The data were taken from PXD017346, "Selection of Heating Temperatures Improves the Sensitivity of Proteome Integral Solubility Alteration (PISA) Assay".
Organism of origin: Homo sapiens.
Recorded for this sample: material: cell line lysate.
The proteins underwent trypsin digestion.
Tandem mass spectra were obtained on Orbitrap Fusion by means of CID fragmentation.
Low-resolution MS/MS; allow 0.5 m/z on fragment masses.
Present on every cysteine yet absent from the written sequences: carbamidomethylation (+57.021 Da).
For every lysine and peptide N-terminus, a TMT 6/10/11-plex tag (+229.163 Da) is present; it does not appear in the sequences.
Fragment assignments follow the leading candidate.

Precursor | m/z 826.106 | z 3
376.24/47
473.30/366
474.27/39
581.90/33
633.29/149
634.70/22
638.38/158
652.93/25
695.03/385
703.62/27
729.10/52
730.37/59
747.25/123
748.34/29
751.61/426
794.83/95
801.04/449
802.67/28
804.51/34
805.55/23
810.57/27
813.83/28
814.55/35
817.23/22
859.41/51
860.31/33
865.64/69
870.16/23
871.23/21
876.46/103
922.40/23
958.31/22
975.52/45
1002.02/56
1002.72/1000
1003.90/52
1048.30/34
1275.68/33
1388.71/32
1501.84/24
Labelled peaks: 376.24 y1 +K; 473.30 y2 +P; 633.29 y3 +C; 747.25 y4 +N; 876.46 y5 +E; 975.52 y6 +V; 581.90 b9 2+; 1275.68 b10 +L; 638.38 b10 2+; 1388.71 b11 +L; 695.03 b11 2+; 1501.84 b12 +L; 751.61 b12 2+; 801.04 b13 2+ +V; 865.64 b14 2+ +E; 922.40 b15 2+ +N; 1002.72 b16 2+ +C; 730.37 y4-NH3; 859.41 y5-NH3; 474.27 y2 M+1; 748.34 y4 M+1; 860.31 y5-NH3 M+1
Sequence: GMGM[Oxidation]NSPELLLLVENCPK (prob. 50%); alternatively GM[Oxidation]GMNSPELLLLVENCPK (prob. 45%)
The doubt is over which residue is modified.
From protein: Symplekin (SYMPK, Q92797) | Protein positions: 833-850 | Measured neutral mass: 2475.296 Da